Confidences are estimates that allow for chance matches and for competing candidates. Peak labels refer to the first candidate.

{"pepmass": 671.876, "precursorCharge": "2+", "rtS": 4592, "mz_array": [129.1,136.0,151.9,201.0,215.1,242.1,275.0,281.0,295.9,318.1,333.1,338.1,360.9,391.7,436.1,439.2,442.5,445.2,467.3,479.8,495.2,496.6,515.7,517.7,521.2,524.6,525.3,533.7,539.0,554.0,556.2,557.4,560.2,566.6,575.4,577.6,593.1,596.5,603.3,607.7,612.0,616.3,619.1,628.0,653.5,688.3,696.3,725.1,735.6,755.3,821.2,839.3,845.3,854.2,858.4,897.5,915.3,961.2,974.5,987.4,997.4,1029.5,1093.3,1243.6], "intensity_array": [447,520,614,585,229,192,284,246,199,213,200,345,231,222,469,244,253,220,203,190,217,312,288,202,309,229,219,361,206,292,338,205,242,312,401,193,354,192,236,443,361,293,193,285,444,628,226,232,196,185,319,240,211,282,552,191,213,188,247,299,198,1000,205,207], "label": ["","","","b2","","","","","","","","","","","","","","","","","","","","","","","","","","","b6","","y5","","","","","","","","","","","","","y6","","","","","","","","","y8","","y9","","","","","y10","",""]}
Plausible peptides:
1. SLLNGAVQTGVQR (0.99)
Mods: none; Formula: C56H99N19O19; Explained intensity: 19%; Bond coverage: 7 of 12; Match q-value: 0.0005; Species: Cupriavidus necator

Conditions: The sample analysed here came from Cupriavidus necator H16. Recorded for this sample: strain: H16 (ATCC 17699); material: cell pellet; medium: defined minimal medium DSM 55 modified. Cleaved with trypsin. Acquired on Orbitrap Fusion Lumos. Fragment masses are of low resolution, good to about 0.5 m/z.